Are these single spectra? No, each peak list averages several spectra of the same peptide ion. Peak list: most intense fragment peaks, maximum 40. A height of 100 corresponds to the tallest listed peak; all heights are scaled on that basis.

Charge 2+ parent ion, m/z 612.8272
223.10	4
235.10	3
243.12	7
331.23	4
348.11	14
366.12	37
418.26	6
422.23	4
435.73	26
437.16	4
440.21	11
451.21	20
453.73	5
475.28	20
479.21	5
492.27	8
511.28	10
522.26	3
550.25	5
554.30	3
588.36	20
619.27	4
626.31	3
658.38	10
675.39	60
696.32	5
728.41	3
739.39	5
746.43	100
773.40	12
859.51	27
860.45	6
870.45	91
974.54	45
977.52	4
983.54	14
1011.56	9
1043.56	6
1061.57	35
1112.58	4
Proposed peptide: YSDIASLGSLAK, 99%
Modifications: none; Formula: C54H89N13O19; Monoisotopic mass: 1223.6398 Da; Intensity explained: 63%; Backbone bonds with an ion: 9 of 11
Assignments: 223.10: a2; 331.23: y3; 348.11: b3-H2O; 366.12: b3; 418.26: y4; 451.21: a4; 475.28: y5; 479.21: b4; 522.26: a5; 550.25: b5; 588.36: y6; 619.27: b6-H2O; 675.39: y7; 728.41: y8-H2O; 746.43: y8; 859.51: y9; 974.54: y10; 1043.56: y11-H2O; 1061.57: y11

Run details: The sample under study is from Zea mays. Fragmentation | CID.